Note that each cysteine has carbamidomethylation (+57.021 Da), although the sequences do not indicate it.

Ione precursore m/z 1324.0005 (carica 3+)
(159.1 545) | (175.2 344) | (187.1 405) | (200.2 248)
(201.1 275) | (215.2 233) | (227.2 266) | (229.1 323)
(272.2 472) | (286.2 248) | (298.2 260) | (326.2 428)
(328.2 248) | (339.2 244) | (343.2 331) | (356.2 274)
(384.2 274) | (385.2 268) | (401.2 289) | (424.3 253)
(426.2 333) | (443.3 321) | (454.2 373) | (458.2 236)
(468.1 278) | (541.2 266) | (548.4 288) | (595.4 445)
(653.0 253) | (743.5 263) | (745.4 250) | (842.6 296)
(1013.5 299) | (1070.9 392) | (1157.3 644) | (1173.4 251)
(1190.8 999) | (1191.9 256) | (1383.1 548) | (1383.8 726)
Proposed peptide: WLTANGVIGFFPANAVGDDIEVYTDDTRTEVLTTLR (prob. 0.60)
Neutral mass: 3968.980 Da
Ions assigned: 159.1 (Imm-W); 175.2 (y1); 201.1 (b3 2+); 272.2 (a2); 401.2 (b3); 454.2 (b4-H2O); 595.4 (y10 2+); 653.0 (y11 2+); 842.6 (y14 2+); 1070.9 (y18 2+); 1190.8 (y33 3+); 1383.1 (y25 2+)

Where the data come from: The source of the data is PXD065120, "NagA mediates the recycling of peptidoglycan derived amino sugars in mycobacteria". The analysed material came from Mycolicibacterium smegmatis. Recorded for this sample: material: whole cells; medium: Middlebrook 7H9; time: mid-exponential phase (OD600 0.8); genotype: wild type. Enzyme: trypsin. Recorded on Orbitrap Fusion. Fragment tolerance: 0.5 m/z.